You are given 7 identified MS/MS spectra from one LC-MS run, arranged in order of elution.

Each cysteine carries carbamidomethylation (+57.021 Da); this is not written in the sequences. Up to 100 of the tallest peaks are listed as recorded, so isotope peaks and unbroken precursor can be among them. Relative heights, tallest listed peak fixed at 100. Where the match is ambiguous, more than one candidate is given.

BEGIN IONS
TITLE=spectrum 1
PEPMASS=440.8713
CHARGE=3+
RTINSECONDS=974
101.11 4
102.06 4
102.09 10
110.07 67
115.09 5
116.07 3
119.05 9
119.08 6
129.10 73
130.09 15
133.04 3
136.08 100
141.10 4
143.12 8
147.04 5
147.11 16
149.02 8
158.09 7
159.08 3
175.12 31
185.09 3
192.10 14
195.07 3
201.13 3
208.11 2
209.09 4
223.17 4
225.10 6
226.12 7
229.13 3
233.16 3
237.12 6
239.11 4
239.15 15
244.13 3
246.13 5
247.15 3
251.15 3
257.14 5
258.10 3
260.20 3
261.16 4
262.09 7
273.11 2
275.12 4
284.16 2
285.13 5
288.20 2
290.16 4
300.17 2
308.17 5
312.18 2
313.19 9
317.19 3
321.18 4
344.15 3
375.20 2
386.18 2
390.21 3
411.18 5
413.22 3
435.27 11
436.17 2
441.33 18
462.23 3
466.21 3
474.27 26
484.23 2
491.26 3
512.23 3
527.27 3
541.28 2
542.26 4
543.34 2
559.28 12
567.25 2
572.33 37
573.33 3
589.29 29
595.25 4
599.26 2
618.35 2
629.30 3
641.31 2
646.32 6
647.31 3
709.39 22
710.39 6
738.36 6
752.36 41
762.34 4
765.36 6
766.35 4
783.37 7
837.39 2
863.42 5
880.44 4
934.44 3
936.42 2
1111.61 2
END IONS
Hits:
#1 YTCLHSPSNNK (confidence 0.99)
Formula: C55H85N17O19S
Precursor mass error: -0.6 ppm
Residues the ladder does not order: Y1-L4
Labelled peaks: 136.08 [immonium Y], 129.10 [y1-H2O+], 110.07 [immonium H], 147.11 [y1+], 130.09 [y1-NH3+], 559.28 [y5+], 783.37 [y7+], 646.32 [y6+], 237.12 [a2+], 765.36 [y7-H2O+], 411.18 [int CLH], 261.16 [y2+], 766.35 [y7-NH3+], 101.11 [immonium K], 762.34 [b6+], 542.26 [y5-NH3+], 244.13 [y2-NH3+], 462.23 [y4+], 133.04 [immonium C(cam)], 629.30 [y6-NH3+], 512.23 [int TCLH], 541.28 [y5-H2O+], 375.20 [y3+]

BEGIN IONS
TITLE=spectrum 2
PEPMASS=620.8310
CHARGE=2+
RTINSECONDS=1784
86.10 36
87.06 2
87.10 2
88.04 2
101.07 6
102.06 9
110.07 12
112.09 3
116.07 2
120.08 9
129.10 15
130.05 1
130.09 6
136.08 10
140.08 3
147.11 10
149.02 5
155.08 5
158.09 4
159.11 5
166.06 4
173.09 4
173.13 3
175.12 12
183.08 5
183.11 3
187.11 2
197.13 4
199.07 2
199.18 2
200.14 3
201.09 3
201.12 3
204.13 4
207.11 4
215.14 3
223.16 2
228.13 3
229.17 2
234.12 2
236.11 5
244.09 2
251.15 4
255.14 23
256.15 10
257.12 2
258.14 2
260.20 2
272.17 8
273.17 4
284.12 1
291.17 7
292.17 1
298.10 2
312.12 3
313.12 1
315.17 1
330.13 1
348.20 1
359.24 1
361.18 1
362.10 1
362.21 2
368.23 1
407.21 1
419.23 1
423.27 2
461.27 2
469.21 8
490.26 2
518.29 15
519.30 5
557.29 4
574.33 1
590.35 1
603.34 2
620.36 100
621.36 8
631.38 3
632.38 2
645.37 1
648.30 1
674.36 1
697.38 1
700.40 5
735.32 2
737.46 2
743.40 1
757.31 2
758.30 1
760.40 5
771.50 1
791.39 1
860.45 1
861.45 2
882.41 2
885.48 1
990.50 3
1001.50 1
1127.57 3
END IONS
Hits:
#1 IHGSLTEDQIK (confidence 0.99)
Formula: C53H89N15O19
Precursor mass error: +1.2 ppm
Protein: Amine oxidase (A0A3Q0KCT0)
Residues the ladder does not order: G3-Q9
Labelled peaks: 86.10 [immonium L/I], 129.10 [y1-H2O+], 110.07 [immonium H], 147.11 [y1+], 102.06 [immonium E], 130.09 [y1-NH3+], 101.07 [immonium Q], 251.15 [b2+], 990.50 [y9+], 1127.57 [y10+], 223.16 [a2+], 258.14 [int GSL], 88.04 [immonium D], 87.10 [immonium L/I 13C], 260.20 [y2+]

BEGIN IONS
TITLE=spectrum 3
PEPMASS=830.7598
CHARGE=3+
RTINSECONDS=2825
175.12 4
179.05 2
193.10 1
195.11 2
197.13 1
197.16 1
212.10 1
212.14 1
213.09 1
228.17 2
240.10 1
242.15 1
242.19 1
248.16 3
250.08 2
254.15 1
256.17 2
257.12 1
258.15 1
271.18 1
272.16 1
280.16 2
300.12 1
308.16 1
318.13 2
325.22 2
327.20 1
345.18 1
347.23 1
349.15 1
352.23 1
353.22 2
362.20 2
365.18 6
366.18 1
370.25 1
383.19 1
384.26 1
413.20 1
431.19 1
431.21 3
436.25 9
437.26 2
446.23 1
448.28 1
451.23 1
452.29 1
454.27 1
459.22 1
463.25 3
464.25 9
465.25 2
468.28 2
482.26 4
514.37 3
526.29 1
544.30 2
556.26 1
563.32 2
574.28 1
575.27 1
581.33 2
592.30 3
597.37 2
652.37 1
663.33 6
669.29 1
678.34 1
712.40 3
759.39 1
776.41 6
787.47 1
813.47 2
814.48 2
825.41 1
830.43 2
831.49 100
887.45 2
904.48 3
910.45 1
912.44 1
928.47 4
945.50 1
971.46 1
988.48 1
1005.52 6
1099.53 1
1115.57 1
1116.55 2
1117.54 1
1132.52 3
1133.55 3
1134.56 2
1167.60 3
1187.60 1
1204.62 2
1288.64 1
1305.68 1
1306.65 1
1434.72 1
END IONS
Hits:
#1 KIQQVDTDKETAQTQLAETNTK (confidence 0.99)
Formula: C103H176N30O41
Precursor mass error: -1.3 ppm
Residues the ladder does not order: K1-I2, Q4-V5, T7-D8, A12-Q13, T21-K22
Labelled peaks: 1005.52 [y9+], 663.33 [y6+], 776.41 [y7+], 928.47 [b8+], 463.25 [y4+], 592.30 [y5+], 1167.60 [b10-H2O+], 248.16 [y2+], 712.40 [b6+], 904.48 [y8+], 353.22 [b3-NH3+], 362.20 [y3+], 1204.62 [y11+], 887.45 [y8-NH3+], 597.37 [b5+], 1116.55 [y10-NH3+], 345.18 [y3-NH3+], 1434.72 [y13+], 1305.68 [y12+], 910.45 [b8-H2O+], 352.23 [b3-H2O+], 1288.64 [y12-NH3+], 1187.60 [y11-NH3+], 988.48 [y9-NH3+], 1115.57 [y10-H2O+], 574.28 [y5-H2O+], 242.19 [b2+], 575.27 [y5-NH3+], 370.25 [b3+], 759.39 [y7-NH3+], 446.23 [y4-NH3+]

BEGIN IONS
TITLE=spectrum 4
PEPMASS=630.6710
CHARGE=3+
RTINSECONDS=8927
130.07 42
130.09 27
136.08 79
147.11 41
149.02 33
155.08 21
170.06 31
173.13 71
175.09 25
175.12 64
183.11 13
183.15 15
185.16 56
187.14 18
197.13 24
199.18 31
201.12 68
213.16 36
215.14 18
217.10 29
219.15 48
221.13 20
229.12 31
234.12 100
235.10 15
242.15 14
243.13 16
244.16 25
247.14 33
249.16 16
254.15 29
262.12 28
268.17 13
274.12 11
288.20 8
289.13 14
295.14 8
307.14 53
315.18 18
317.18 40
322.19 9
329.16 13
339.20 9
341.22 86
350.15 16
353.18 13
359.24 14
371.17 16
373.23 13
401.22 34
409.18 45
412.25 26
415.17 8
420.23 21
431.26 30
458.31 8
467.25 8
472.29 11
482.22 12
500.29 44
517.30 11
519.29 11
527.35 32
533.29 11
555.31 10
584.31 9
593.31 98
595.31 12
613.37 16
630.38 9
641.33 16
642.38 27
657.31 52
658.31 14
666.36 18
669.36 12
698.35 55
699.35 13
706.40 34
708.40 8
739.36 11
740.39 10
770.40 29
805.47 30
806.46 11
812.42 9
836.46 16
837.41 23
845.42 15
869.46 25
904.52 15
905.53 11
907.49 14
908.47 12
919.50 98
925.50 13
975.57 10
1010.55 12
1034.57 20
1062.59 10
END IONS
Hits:
#1 NFFVFTSKPGVFVICK (confidence 0.99)
Formula: C92H136N20O21S
Precursor mass error: +0.1 ppm
Protein: PID domain-containing protein (G4LX29)
Residues the ladder does not order: N1-F2, V4-K8, P9-V11
Labelled peaks: 234.12 [a2+], 919.50 [y8+], 307.14 [y2+], 409.18 [b3+], 147.11 [y1+], 262.12 [b2+], 130.09 [y1-NH3+], 420.23 [y3+], 666.36 [y5+], 289.13 [y2-H2O+], 519.29 [y4+]

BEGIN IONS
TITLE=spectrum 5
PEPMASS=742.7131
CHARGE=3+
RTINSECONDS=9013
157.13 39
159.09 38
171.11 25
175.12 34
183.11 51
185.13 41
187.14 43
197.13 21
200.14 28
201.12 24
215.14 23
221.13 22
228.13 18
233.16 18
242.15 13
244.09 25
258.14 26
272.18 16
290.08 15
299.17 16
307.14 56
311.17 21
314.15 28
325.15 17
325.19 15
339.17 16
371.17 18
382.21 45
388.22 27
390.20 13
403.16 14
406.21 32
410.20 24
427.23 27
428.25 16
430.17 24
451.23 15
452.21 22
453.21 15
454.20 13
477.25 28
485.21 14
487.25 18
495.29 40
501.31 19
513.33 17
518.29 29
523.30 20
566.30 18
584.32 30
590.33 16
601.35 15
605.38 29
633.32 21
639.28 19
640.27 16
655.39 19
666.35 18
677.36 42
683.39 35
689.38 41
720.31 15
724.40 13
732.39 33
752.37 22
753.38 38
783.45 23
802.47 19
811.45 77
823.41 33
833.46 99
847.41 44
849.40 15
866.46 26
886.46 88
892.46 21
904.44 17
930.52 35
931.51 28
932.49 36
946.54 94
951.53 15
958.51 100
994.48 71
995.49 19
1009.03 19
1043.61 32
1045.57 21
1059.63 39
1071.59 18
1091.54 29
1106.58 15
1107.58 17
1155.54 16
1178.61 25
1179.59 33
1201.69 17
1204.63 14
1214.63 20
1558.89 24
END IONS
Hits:
#1 ARPGTTVQFLCELSTITGM[Oxidation]K (confidence 0.90)
Formula: C95H160N26O31S2
Precursor mass error: -0.4 ppm
Residues the ladder does not order: A1-T6, C11-E12, T15-K20
Labelled peaks: 958.51 [b9+], 811.45 [b8+], 689.38 [y7-CH4SO+], 753.38 [y7+], 930.52 [a9+], 683.39 [b7+], 584.32 [b6+], 1091.54 [y10-CH4SO+], 931.51 [y9-CH4SO+], 388.22 [y4-CH4SO+], 866.46 [y8+], 783.45 [a8+], 501.31 [y5-CH4SO+], 802.47 [y8-CH4SO+], 655.39 [a7+], 1071.59 [b10+], 566.30 [b6-H2O+], 666.35 [y6+], 1155.54 [y10+], 1204.63 [y11-CH4SO+]

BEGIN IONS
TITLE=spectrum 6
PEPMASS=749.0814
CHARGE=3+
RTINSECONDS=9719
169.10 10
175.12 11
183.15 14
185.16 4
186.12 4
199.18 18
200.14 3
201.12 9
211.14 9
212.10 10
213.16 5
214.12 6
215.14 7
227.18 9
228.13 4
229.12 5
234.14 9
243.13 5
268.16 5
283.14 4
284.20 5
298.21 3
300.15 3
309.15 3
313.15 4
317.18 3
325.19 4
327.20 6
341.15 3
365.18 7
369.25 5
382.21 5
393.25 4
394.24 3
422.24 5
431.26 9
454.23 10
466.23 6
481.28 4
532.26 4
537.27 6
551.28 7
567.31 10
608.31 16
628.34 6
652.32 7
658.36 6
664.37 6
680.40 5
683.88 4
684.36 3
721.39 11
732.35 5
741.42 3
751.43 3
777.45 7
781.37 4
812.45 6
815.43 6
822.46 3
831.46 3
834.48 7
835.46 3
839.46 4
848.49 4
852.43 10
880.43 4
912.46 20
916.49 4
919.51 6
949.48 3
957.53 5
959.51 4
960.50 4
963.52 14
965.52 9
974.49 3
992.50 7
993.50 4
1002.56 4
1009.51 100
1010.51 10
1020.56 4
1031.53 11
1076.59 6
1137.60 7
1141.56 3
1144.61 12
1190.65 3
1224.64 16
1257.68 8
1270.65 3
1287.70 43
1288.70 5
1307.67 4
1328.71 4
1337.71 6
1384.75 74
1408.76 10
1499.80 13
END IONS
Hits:
#1 GSPAVNVLVALSKPPYGLYSGR (confidence 0.90)
Formula: C103H165N27O29
Precursor mass error: -1.9 ppm
Protein: Translocon-associated protein subunit alpha (c7393_g1_i1, A0A146MID7)
Residues the ladder does not order: G1-P3, V5-V9, P15-G21
Labelled peaks: 1009.51 [y9+], 912.46 [y8+], 1224.64 [y11+], 608.31 [b7-NH3+], 175.12 [y1+], 721.39 [b8-NH3+], 1408.76 [y13+], 1010.51 [y9+ 13C], 992.50 [y9-NH3+], 1137.60 [y10+], 1337.71 [y12+], 214.12 [a3+], 327.20 [int NVL], 284.20 [int LVA], 268.16 [int PAV], 382.21 [int PAVN], 481.28 [int PAVNV], 313.15 [b4+], 1002.56 [y19++], 993.50 [y9-NH3+ 13C]

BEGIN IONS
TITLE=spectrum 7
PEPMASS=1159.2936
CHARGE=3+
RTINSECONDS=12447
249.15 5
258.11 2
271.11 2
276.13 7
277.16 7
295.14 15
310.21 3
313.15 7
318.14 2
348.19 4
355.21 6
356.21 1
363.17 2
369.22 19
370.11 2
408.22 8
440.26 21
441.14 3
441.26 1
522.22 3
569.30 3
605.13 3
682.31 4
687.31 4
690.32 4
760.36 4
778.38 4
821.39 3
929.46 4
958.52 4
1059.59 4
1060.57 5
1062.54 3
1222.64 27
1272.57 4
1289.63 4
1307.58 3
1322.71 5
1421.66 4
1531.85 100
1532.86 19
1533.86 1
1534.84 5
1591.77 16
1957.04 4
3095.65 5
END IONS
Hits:
#1 LYIYATPINNNELPQSLPLVYTYLIEAPPR (confidence 0.90)
Formula: C164H251N37O46
Precursor mass error: +4.3 ppm
Protein: TGc domain-containing protein (A0A5K4F232)
Residues the ladder does not order: L1-Y2, I3-L17, P18-V20, Y23-I25, P28-R30
Labelled peaks: 1531.85 [y13+], 1222.64 [y10+], 440.26 [y4+], 369.22 [y3+], 1532.86 [y13+ 13C], 295.14 [int PQS-H2O], 277.16 [b2+], 313.15 [int PQS], 958.52 [y8+], 682.31 [int PINNNE], 1059.59 [y9+], 348.19 [int IYA], 569.30 [y5+], 310.21 [int PLV], 356.21 [int LIE], 1533.86 [y13+ 13C2], 441.26 [y4+ 13C]

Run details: Species: Schistosoma mansoni. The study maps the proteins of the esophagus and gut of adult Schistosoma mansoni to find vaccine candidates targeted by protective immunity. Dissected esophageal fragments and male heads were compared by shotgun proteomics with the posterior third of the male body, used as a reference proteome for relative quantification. Protease: trypsin.